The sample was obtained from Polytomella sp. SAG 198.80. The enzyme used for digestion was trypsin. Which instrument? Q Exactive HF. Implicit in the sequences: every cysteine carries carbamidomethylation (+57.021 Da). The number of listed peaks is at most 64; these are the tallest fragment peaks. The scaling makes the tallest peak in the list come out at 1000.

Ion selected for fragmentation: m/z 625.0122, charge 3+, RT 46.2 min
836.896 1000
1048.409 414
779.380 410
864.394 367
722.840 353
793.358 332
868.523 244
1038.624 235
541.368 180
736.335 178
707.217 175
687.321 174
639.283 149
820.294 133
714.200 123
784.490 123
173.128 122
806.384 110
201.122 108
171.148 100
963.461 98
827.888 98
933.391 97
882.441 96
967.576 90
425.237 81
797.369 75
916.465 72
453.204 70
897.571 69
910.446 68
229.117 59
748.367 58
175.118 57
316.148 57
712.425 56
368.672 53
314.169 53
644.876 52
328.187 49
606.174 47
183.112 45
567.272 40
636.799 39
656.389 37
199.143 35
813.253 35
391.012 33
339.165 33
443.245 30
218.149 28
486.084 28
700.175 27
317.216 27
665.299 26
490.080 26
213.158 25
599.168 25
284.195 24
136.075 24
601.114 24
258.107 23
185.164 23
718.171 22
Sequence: EVQEVIDYLKDPALLK
Match confidence: 0.90
Molecular formula: C86H141N19O27 | Precursor error: -5.2 ppm | Share of listed intensity explained: 10% | Stretches of unproven order: E1-V2, Q3-V5, I6-Y8, P12-K16
Peak identities: 541.368 y(5); 784.490 y(7); 201.122 a(2); 897.571 y(8); 229.117 b(2); 644.876 y(11)(2+); 567.272 b(5)-18; 656.389 y(6); 339.165 b(3)-18; 136.075 imm(Y)